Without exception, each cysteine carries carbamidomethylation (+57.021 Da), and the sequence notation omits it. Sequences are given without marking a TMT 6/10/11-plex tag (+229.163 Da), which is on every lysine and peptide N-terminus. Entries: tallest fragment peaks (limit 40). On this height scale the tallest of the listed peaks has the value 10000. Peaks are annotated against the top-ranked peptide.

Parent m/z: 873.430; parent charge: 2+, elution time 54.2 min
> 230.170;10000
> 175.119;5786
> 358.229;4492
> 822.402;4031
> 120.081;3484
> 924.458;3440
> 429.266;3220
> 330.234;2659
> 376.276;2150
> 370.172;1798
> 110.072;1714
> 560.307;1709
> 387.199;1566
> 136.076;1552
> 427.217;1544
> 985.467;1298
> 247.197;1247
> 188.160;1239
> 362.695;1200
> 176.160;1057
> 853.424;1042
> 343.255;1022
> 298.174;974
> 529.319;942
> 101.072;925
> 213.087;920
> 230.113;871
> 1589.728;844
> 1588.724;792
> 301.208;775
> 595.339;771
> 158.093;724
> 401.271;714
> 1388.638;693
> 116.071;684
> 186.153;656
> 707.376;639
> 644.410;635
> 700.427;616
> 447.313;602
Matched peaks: tag ion at 230.170; y1 at 175.119; b1 at 358.229; b5 at 822.402; imm(F) at 120.081; y7 at 924.458; b2 at 429.266; a1 at 330.234; y3-NH3 at 370.172; b3 at 560.307; y3 at 387.199; imm(Y) at 136.076; b6 at 985.467; imm(Q) at 101.072; int PD at 213.087; y1-NH3 at 158.093; a2 at 401.271; y11 at 1388.638; b4 at 707.376
Candidate sequences:
1. QAMFDYFQVPDR - confident, 99%
Modified residues: only the fixed ones | Elemental formula: C77[13C]4H117N18[15N]O22S | Monoisotopic mass: 1744.8446 Da | Bond coverage: 8 of 11 | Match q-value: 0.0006 | From protein: N-acetyl-D-glucosamine kinase (Nagk, Q9QZ08) | Protein positions: 186-197 | Organism: Mus musculus | Order not fixed by the main ion series: F7-V9, P10-D11

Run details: Source species: Mus musculus. Sample conditions: strain: C57BL/6 background; material: tibialis anterior muscle; health: mixed: healthy and Duchenne muscular dystrophy models; multiplexed genotypes: wild type, mdx, mdx52 (3 mice each); fraction: IEF fraction 27. The sample was digested using trypsin. Instrument: Q Exactive (fragmentation by HCD).